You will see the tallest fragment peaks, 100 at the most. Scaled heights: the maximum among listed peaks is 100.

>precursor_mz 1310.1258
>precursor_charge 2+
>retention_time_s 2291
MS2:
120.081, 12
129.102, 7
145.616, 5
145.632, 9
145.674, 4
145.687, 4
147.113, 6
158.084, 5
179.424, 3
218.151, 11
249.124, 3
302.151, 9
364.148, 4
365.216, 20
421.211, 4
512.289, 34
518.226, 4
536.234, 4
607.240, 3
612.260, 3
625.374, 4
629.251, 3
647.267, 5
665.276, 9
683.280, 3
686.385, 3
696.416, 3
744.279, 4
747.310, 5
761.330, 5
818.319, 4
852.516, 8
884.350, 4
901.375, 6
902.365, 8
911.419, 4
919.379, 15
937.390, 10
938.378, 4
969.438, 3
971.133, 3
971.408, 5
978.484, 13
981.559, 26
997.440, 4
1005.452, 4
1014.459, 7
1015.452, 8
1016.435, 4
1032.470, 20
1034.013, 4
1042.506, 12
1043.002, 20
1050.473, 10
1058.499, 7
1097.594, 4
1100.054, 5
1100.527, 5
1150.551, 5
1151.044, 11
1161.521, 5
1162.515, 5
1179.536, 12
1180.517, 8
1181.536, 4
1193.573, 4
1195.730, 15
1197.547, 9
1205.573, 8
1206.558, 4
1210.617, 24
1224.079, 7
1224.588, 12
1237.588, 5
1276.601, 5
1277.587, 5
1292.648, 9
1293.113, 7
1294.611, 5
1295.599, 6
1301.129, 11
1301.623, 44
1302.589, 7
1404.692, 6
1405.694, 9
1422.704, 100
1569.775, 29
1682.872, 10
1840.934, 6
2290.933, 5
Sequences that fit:
* ATFTDENGTLFPDNDERAIFFAK - confident, 99%
Modifications: none | Theoretical neutral mass: 2618.2289 Da | Precursor mass error: +3.1 ppm | Backbone bonds with an ion: 19 of 22 | Source protein: starch synthase (Celly_1050, F0RES4) | Taxon: Cellulophaga lytica | Measured neutral mass: 2618.237 Da | Order not shown by the fragments: A1-T2, G8-T9, N14-D15
Fragment assignments: 120.081 -> Imm-F, 129.102 -> y1-H2O+, 147.113 -> y1+, 218.151 -> y2+, 249.124 -> int TF, 302.151 -> b3-H2O+, 365.216 -> y3+, 421.211 -> b4+, 512.289 -> y4+, 518.226 -> b5-H2O+, 536.234 -> b5+, 625.374 -> y5+, 647.267 -> b6-H2O+, 665.276 -> b6+, 696.416 -> y6+, 818.319 -> b8-H2O+, 852.516 -> y7+, 919.379 -> b9-H2O+, 937.390 -> b9+, 981.559 -> y8+, 1032.470 -> b10-H2O+, 1034.013 -> y18-NH3++, 1042.506 -> y18++, 1043.002 -> y18++ 13C, 1050.473 -> b10+, 1150.551 -> y20++, 1151.044 -> y20++ 13C, 1179.536 -> b11-H2O+, 1180.517 -> b11-NH3+, 1197.547 -> b11+, 1210.617 -> y10+, 1224.079 -> y21++, 1224.588 -> y21++ 13C, 1276.601 -> b12-H2O+, 1277.587 -> b12-NH3+, 1294.611 -> b12+, 1301.129 -> precursor-H2O++, 1301.623 -> precursor-NH3++, 1404.692 -> y12-H2O+, 1405.694 -> y12-NH3+, 1422.704 -> y12+, 1569.775 -> y13+, 1682.872 -> y14+, 1840.934 -> y16+

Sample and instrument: The study's record names Cellulophaga lytica and Pseudosulfitobacter pseudonitzschiae. Experimental condition: material: cells from agar colonies; medium: RMAR agar (1.2% agar). The enzyme used for digestion was trypsin. Tandem mass spectra were obtained on Orbitrap Exploris 480 by means of HCD fragmentation.